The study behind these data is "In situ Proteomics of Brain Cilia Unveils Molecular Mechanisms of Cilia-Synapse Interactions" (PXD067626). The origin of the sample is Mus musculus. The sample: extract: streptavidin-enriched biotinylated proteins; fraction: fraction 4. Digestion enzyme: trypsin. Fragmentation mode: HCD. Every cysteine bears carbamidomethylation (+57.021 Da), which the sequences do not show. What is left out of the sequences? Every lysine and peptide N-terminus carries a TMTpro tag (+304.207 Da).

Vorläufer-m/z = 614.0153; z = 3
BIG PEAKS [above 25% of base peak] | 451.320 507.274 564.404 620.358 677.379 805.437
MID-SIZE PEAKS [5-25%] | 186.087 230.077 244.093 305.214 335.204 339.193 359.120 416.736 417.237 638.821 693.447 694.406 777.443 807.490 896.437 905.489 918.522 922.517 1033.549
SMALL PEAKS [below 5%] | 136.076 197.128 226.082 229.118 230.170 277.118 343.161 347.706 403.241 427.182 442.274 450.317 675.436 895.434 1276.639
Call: SDLGQLDNEIK
Est. probability: 99%
Chemical formula: C67[13C]14H136N16[15N]4O27
Theoretical neutral mass: 1839.0235 Da
Share of listed intensity explained: 80%
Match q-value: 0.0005
From protein: Microtubule-actin cross-linking factor 1, isoforms 1/2/3/4 (Macf1, Q9QXZ0)
Peak annotations:
- 186.087: int GQ
- 226.082: int NE-H2O
- 229.118: int DL
- 230.077: int DN
- 244.093: int NE
- 305.214: whole tag
- 343.161: int LDN
- 359.120: int DNE
- 451.320: y1+
- 507.274: b2+
- 564.404: y2+
- 620.358: b3+
- 675.436: y3-H2O+
- 677.379: b4+
- 693.447: y3+
- 777.443: a5+
- 805.437: b5+
- 807.490: y4+
- 905.489: y5-NH3+
- 918.522: b6+
- 922.517: y5+
- 1033.549: b7+
- 1276.639: b9+